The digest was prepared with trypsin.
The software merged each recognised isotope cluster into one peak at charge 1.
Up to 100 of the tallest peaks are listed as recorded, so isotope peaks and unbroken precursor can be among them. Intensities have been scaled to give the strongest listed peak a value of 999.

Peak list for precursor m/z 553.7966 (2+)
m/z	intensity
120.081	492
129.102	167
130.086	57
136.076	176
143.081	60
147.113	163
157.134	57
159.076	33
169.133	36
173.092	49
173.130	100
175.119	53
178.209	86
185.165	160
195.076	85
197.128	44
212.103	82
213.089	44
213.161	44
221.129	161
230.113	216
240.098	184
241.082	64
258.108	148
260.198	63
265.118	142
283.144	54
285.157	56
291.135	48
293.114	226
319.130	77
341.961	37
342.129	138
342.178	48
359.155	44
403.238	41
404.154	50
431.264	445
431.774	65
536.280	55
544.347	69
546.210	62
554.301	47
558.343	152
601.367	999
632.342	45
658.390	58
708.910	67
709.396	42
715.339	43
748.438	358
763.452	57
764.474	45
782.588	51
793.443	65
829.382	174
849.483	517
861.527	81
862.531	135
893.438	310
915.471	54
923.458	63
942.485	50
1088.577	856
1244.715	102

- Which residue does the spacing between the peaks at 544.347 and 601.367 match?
  Taking the difference yields 57.020, in agreement with glycine (G), residue mass 57.021.

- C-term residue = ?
  Lysine, i.e. K.

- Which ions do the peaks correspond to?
  y1 147.113, y2 260.198, y4 431.264, y5 544.347, y6 601.367, y7 748.438, y8 849.483, b2 258.108, b3 359.155, y1-H2O 129.102, y1-NH3 130.086, b2-H2O 240.098, b2-NH3 241.082, b3-NH3 342.129, b5-NH3 546.210, b7-H2O 715.339, b8-H2O 829.382, b9-H2O 942.485, a2 230.113, internal LGN 285.157, internal GLGN 342.178, Imm-F 120.081

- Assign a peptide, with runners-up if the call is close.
    QETFGLGNIK (confidence 0.99)